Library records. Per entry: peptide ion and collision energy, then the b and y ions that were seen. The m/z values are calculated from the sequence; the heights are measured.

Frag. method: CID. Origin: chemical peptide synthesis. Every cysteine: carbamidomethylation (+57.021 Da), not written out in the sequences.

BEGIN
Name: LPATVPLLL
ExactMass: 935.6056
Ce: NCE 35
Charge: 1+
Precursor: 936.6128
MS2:
282.18  1.3 [b(3)] | 358.27  0.7 [y(3)] | 383.23  4.0 [b(4)] | 455.32  100.0 [y(4)] | 482.30  76.5 [b(5)] |
554.39  7.9 [y(5)] | 579.35  3.0 [b(6)] | 655.44  3.9 [y(6)] | 692.43  23.8 [b(7)] | 726.48  1.1 [y(7)] |
805.52  61.3 [b(8)] | 823.53  7.0 [y(8)]
END

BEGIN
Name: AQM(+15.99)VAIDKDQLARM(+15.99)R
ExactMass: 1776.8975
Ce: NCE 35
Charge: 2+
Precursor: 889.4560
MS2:
446.21  1.2 [b(4)] | 453.23  4.6 [y(7)^2] | 517.24  39.1 [b(5)] | 517.28  39.1 [y(8)^2] | 574.80  3.7 [y(9)^2] |
630.33  7.1 [b(6)] | 631.34  3.8 [y(10)^2] | 662.38  1.0 [y(5)] | 666.86  2.9 [y(11)^2] | 745.35  20.8 [b(7)] |
789.91  9.8 [y(13)^2] | 790.44  100.0 [y(6)] | 802.40  4.9 [b(14)^2] | 853.94  58.6 [y(14)^2] | 873.45  6.9 [b(8)] |
905.46  7.1 [y(7)] | 988.48  90.5 [b(9)] | 1033.56  67.8 [y(8)] | 1116.54  0.9 [b(10)] | 1148.58  1.7 [y(9)] |
1300.66  1.1 [b(12)] | 1456.76  2.3 [b(13)] | 1603.79  7.6 [b(14)]
END

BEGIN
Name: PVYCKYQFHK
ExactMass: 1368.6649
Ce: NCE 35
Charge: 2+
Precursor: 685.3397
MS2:
197.13  3.0 [b(2)] | 284.17  5.0 [y(2)] | 360.19  9.8 [b(3)] | 406.19  0.1 [b(6)^2] | 425.73  0.2 [y(6)^2] |
431.24  9.8 [y(3)] | 470.22  0.3 [b(7)^2] | 505.75  2.9 [y(7)^2] | 520.22  9.5 [b(4)] | 559.30  9.3 [y(4)] |
587.28  100.0 [y(8)^2] | 612.29  64.0 [b(9)^2] | 636.81  21.1 [y(9)^2] | 648.32  16.8 [b(5)] | 722.36  32.0 [y(5)] |
811.38  9.0 [b(6)] | 850.46  17.9 [y(6)] | 939.44  13.5 [b(7)] | 1010.49  31.2 [y(7)] | 1086.51  21.5 [b(8)] |
1173.55  36.8 [y(8)] | 1223.57  14.5 [b(9)] | 1272.62  2.1 [y(9)]
END

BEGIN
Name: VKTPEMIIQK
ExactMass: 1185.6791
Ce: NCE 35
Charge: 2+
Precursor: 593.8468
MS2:
228.17  30.5 [b(2)] | 275.17  3.6 [y(2)] | 278.16  0.5 [b(5)^2] | 329.22  21.9 [b(3)] | 381.21  28.9 [y(6)^2] |
388.26  3.6 [y(3)] | 400.22  1.6 [b(7)^2] | 426.27  1.1 [b(4)] | 429.74  2.8 [y(7)^2] | 480.27  15.9 [y(8)^2] |
501.34  4.1 [y(4)] | 544.31  13.1 [y(9)^2] | 555.31  5.5 [b(5)] | 632.38  3.6 [y(5)] | 686.35  1.4 [b(6)] |
761.42  1.7 [y(6)] | 799.44  3.0 [b(7)] | 858.48  100.0 [y(7)] | 912.52  3.8 [b(8)] | 959.52  95.5 [y(8)] |
1040.58  8.1 [b(9)]
END

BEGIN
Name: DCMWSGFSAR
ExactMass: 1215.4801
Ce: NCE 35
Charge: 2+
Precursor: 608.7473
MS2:
175.12  3.2 [y(1)] | 246.16  7.7 [y(2)] | 269.14  1.3 [y(5)^2] | 276.06  46.6 [b(2)] | 333.19  30.0 [y(3)] |
405.70  1.1 [y(7)^2] | 407.11  39.1 [b(3)] | 471.22  7.2 [y(8)^2] | 480.26  21.0 [y(4)] | 537.28  41.3 [y(5)] |
593.18  53.7 [b(4)] | 624.31  100.0 [y(6)] | 680.22  16.9 [b(5)] | 737.24  6.6 [b(6)] | 810.39  86.3 [y(7)] |
884.31  22.7 [b(7)] | 941.43  85.0 [y(8)] | 971.34  5.5 [b(8)] | 1042.38  5.7 [b(9)]
END

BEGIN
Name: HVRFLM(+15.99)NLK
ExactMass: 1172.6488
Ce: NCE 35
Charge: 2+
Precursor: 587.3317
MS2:
237.13  10.7 [b(2)] | 260.20  5.4 [y(2)] | 261.14  4.8 [y(4)^2] | 327.20  5.3 [b(5)^2] | 374.24  7.8 [y(3)] |
391.22  5.6 [y(6)^2] | 393.24  10.7 [b(3)] | 400.72  6.0 [b(6)^2] | 457.74  55.2 [b(7)^2] | 469.27  5.3 [y(7)^2] |
514.28  100.0 [b(8)^2] | 518.80  19.5 [y(8)^2] | 521.28  15.2 [y(4)] | 540.30  9.1 [b(4)] | 634.36  2.9 [y(5)] |
653.39  19.6 [b(5)] | 781.43  8.9 [y(6)] | 800.42  13.5 [b(6)] | 914.47  20.6 [b(7)] | 937.53  18.0 [y(7)] |
1027.55  38.0 [b(8)] | 1036.60  4.2 [y(8)]
END

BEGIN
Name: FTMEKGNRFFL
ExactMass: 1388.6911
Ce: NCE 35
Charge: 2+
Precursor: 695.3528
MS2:
249.12  10.5 [b(2)] | 279.17  6.9 [y(2)] | 319.15  1.5 [b(5)^2] | 377.21  3.2 [y(6)^2] | 380.16  19.4 [b(3)] |
404.69  5.1 [b(7)^2] | 426.24  3.4 [y(3)] | 441.25  14.2 [y(7)^2] | 482.74  14.2 [b(8)^2] | 505.77  14.7 [y(8)^2] |
509.21  25.2 [b(4)] | 556.27  17.5 [b(9)^2] | 571.29  73.0 [y(9)^2] | 582.34  74.2 [y(4)] | 621.82  44.5 [y(10)^2] |
629.81  62.8 [b(10)^2] | 637.30  10.6 [b(5)] | 753.40  100.0 [y(6)] | 808.37  4.6 [b(7)] | 881.50  54.7 [y(7)] |
964.47  12.0 [b(8)] | 1010.54  37.3 [y(8)] | 1111.54  11.0 [b(9)] | 1141.58  14.2 [y(9)] | 1242.63  0.7 [y(10)] |
1258.60  1.9 [b(10)]
END

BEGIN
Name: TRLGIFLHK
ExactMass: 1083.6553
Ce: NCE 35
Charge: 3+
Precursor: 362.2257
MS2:
147.11  9.0 [y(1)] | 199.13  6.4 [y(3)^2] | 214.63  2.8 [b(4)^2] | 258.16  6.5 [b(2)] | 271.18  5.7 [b(5)^2] |
272.67  100.0 [y(4)^2] | 284.17  19.8 [y(2)] | 329.21  7.8 [y(5)^2] | 344.71  8.3 [b(6)^2] | 357.72  0.1 [y(6)^2] |
371.24  3.7 [b(3)] | 397.26  66.9 [y(3)] | 401.25  1.7 [b(7)^2] | 414.26  5.2 [y(7)^2] | 428.26  92.7 [b(4)] |
469.78  13.9 [b(8)^2] | 492.31  2.3 [y(8)^2] | 541.35  96.3 [b(5)] | 544.32  95.7 [y(4)] | 657.41  2.2 [y(5)] |
688.41  13.7 [b(6)] | 714.43  0.9 [y(6)] | 801.50  6.9 [b(7)] | 827.51  0.1 [y(7)]
END

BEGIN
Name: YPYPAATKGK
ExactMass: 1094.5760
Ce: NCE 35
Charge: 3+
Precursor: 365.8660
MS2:
147.11  7.3 [y(1)] | 204.13  1.8 [y(2)] | 217.14  3.5 [y(4)^2] | 252.66  3.6 [y(5)^2] | 261.12  36.5 [b(2)] |
288.18  1.2 [y(6)^2] | 332.23  3.6 [y(3)] | 336.71  30.3 [y(7)^2] | 418.24  58.8 [y(8)^2] | 424.19  4.4 [b(3)] |
433.28  9.7 [y(4)] | 446.73  0.6 [b(8)^2] | 466.76  100.0 [y(9)^2] | 475.24  0.8 [b(9)^2] | 504.31  10.0 [y(5)] |
521.24  4.9 [b(4)] | 575.35  5.0 [y(6)] | 592.28  7.0 [b(5)] | 663.31  2.0 [b(6)] | 672.40  37.4 [y(7)] |
764.36  0.3 [b(7)] | 835.47  0.5 [y(8)]
END